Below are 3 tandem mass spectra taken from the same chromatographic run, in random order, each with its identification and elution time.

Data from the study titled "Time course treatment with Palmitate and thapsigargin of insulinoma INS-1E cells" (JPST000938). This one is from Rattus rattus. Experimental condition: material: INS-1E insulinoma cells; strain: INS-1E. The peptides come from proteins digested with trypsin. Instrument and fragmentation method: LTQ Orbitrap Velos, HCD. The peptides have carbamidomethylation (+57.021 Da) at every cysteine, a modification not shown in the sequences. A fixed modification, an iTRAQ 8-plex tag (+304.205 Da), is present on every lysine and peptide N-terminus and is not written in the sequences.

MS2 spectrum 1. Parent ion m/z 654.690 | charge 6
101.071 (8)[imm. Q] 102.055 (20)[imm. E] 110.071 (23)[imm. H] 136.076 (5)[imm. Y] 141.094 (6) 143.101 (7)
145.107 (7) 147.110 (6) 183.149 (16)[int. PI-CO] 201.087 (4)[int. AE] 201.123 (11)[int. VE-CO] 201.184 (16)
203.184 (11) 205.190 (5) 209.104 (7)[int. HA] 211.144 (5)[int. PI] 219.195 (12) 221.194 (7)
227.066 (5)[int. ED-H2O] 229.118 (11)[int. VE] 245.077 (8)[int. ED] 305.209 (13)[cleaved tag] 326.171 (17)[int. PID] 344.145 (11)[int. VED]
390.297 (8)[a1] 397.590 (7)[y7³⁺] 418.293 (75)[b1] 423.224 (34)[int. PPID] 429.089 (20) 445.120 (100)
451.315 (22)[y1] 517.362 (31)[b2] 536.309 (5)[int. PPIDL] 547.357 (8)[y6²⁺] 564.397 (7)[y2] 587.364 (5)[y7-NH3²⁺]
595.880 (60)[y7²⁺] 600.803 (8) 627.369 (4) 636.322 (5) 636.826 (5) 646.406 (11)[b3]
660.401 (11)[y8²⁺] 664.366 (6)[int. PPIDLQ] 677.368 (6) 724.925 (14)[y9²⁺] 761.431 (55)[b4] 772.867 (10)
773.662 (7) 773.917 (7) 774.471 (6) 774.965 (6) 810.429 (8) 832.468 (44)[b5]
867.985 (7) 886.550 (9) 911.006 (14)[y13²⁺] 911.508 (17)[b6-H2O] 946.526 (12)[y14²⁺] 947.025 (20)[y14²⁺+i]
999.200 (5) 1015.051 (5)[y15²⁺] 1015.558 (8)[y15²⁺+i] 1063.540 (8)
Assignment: IVEDAPPIDLQAEAQHASGEVEEPPRYLLK
Certainty: confident
Retention time: 72.8 min

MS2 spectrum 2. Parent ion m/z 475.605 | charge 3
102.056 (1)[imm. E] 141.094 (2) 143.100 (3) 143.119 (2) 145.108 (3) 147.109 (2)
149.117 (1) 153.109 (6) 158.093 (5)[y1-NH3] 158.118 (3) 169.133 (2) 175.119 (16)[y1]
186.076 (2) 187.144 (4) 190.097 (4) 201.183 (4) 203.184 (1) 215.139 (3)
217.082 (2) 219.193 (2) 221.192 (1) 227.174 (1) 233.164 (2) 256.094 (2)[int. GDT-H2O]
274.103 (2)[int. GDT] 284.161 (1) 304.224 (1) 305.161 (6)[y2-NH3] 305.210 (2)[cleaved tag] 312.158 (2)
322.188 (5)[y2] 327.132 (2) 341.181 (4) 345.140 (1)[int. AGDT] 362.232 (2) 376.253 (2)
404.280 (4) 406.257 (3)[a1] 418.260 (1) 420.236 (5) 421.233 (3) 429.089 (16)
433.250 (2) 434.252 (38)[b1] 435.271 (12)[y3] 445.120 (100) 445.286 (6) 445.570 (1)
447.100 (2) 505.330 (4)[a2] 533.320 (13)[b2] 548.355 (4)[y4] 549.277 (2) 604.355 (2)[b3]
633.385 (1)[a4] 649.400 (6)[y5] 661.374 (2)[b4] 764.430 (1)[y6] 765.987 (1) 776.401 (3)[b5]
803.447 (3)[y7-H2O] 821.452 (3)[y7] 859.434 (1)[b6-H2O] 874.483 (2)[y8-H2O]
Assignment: EVAGDTIIFR
Certainty: confident
Retention time: 62.4 min

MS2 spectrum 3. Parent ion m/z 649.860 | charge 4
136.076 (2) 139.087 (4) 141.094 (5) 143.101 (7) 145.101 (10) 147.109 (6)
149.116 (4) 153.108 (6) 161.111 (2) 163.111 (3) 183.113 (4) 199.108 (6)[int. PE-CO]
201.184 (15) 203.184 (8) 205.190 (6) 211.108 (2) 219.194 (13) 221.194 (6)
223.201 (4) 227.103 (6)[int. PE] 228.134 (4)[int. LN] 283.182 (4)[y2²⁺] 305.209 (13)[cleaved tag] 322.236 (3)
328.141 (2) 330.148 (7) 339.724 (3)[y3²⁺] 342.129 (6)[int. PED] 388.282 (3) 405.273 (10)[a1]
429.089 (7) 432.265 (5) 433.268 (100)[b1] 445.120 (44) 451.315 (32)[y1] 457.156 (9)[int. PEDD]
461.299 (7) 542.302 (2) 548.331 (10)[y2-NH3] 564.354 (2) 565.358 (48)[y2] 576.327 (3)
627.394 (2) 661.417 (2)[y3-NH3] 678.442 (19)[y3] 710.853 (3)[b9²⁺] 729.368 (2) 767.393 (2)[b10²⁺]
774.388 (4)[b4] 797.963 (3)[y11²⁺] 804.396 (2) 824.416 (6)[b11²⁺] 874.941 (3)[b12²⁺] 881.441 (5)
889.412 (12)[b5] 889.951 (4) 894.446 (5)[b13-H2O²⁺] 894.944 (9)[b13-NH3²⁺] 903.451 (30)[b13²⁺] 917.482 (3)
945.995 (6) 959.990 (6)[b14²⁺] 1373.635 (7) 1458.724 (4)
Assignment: QPEDDLFDRLNTGILNK
Certainty: confident
Retention time: 73.2 min